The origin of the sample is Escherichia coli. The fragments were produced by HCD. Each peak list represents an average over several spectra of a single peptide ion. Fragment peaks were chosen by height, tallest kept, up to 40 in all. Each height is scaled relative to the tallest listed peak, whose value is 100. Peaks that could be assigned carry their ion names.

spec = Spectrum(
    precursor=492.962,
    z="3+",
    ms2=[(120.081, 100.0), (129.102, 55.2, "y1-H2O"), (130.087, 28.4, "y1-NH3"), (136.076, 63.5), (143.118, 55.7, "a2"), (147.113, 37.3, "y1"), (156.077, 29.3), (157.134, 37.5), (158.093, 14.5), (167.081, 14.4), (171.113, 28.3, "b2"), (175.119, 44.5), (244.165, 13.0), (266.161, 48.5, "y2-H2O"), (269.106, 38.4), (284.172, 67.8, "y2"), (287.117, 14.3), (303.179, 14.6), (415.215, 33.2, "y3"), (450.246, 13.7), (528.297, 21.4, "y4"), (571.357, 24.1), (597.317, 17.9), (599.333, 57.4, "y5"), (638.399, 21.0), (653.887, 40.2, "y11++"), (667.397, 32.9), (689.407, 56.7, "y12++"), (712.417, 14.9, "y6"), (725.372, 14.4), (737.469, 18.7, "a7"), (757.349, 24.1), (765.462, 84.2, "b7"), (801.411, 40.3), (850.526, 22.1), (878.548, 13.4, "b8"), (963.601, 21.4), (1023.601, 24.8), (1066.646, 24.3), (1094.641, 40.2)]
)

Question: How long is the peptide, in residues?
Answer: 13 amino acid residues.

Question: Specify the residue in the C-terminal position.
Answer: The residue is lysine (K).

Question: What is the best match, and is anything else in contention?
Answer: VALRPEVIAIMHK
Reliability: 99%

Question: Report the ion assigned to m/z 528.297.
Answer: m/z 528.297 is y4: the last 4 residues (IMHK), charge 1+.

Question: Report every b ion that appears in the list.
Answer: b2, b7 and b8.